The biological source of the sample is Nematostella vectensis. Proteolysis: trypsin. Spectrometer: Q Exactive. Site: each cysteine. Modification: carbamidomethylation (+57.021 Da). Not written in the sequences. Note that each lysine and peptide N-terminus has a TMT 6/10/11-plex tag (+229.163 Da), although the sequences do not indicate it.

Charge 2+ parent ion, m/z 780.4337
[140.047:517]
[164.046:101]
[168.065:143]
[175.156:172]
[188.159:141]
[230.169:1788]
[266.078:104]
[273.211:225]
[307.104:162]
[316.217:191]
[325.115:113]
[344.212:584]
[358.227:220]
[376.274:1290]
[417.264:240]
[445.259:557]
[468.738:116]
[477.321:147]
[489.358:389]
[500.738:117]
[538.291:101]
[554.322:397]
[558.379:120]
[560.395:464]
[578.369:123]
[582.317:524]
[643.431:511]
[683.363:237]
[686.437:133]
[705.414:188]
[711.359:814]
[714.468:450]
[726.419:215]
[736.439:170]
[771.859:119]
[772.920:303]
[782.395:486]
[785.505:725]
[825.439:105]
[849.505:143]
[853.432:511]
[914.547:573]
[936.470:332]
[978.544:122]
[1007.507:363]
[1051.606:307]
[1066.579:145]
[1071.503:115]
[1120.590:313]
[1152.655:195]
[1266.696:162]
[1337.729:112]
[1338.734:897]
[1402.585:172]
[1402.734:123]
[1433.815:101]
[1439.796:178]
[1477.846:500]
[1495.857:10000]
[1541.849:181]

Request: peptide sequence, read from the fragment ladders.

The precursor's neutral mass is 1558.853 Da, given m/z 780.4337 and charge 2+.

The y series goes from the C-terminus, and its starting value is water plus a proton (19.018):
y1 376.274: +357.256 = K(+229.16)
y2 489.358: +113.084 = L/I
y3 560.395: +71.037 = A
y? 849.505: +289.110 = a gap, left open
y? 978.544: +129.039 = E
Mass difference, last y ion to MH+: 581.32 = a gap, left open

b ladder, starting at 1.007 for a proton, read from the N-terminus:
b1 344.212: +343.205 = N with the terminal +229.16
b2 445.259: +101.047 = T
b3 582.317: +137.058 = H
b4 711.359: +129.042 = E
b5 782.395: +71.036 = A
b6 853.432: +71.037 = A
b8 1071.503: +218.071 = a gap that may be A + M(+15.99), or M + S (this step gives no order)
Remaining mass between the last b ion and MH+ - H2O: 470.35 = a gap that may be K(+229.16) + L/I (this step gives no order)

Across the two ladders, b 853.432 to the complement of y 560.395: 147.04 = M(+15.99)

The spectrum is assigned to NTHEAAM[Oxidation]AIK, calculated mass 1558.854 Da. These steps cannot tell L from I.

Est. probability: 0.99
Ion assignments:
cleaved tag	230.169
a1	316.217
b1	344.212
y1	376.274
a2	417.264
b2	445.259
y2	489.358
b7 2+	500.738
a3	554.322
y3	560.395
b3	582.317
y4-CH4SO	643.431
a4	683.363
b4	711.359
y5-CH4SO	714.468
b5	782.395
y6-CH4SO	785.505
a6	825.439
y6	849.505
b6	853.432
y7-CH4SO	914.547
b7-CH4SO	936.470
y7	978.544
b8-CH4SO	1007.507
y8-CH4SO	1051.606
b8	1071.503
b9-CH4SO	1120.590
y9-CH4SO	1152.655